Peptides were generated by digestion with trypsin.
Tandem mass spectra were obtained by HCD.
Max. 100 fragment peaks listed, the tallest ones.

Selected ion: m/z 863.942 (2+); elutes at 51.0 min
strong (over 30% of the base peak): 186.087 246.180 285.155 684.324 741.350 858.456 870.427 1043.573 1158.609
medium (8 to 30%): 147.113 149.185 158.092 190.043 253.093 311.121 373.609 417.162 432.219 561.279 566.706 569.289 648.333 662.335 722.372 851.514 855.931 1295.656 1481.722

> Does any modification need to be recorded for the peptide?
No modification to report.

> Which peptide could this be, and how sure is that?
1. NAVFHDGKPVTAEDVK (prob. 0.99)

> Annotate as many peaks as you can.
y8 858.46
b3 285.16
y10 1043.57
b2 186.09
y2 246.18
b14 2+ 741.35
y11 1158.61
y12 1295.66
y12 2+ 648.33
y1 147.11
b4 432.22
int(TAED) 417.16
b5 569.29
y6 662.34
int(HD) 253.09
y5 561.28
a2 158.09

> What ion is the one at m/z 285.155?
m/z 285.155, ion b3, the first 3 residues (NAV), charge 1+.

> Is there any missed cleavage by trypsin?
No.

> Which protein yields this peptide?
Peptide ABC transporter substrate-binding protein (B9G79_16565, A0A1Z3NDN3, Bdellovibrio bacteriovorus), residues 48 to 63.

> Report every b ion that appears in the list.
b2, b3, b4, b5 and b14.